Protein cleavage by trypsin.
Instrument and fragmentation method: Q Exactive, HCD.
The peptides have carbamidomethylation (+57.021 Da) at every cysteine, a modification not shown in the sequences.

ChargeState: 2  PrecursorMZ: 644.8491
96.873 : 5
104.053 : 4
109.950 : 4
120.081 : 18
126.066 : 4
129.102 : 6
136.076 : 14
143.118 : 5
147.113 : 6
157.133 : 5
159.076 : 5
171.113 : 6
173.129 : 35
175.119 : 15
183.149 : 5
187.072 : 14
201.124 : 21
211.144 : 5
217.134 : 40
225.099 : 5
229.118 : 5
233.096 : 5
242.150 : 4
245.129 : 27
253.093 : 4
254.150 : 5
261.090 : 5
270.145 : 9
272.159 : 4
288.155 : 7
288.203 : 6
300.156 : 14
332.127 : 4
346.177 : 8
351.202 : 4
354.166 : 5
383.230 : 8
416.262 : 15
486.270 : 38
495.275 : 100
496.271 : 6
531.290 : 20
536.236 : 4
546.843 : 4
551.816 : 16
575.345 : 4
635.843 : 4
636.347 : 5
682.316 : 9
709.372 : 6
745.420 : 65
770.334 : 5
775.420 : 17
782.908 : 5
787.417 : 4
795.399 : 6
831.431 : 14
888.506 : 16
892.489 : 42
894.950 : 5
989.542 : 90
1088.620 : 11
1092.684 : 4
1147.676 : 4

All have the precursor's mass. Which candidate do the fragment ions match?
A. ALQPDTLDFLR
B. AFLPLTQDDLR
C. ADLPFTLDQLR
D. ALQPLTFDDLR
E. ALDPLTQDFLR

Answer: C, ADLPFTLDQLR.

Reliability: very high, 99%
Labelled peaks: 120.081 is immonium F | 159.076 is a2 | 175.119 is y1 | 183.149 is LP-CO internal | 187.072 is b2 | 211.144 is LP internal | 217.134 is PF-CO internal | 229.118 is DL internal | 242.150 is QL internal | 245.129 is PF internal | 272.159 is a3 | 288.203 is y2 | 300.156 is b3 | 346.177 is PFT internal | 416.262 is y3 | 486.270 is y8-H2O 2+ | 495.275 is y8 2+ | 531.290 is y4 | 551.816 is y9 2+ | 635.843 is prec-H2O 2+ | 636.347 is prec-H2O 2+ 13C | 745.420 is y6 | 892.489 is y7 | 989.542 is y8
Looks chimeric with: SLSLLEASELVK [z=2] - 147.113 is y1 | 201.124 is b2 | 288.155 is b3 | 775.420 is y7 | 888.506 is y8 | 1088.620 is y10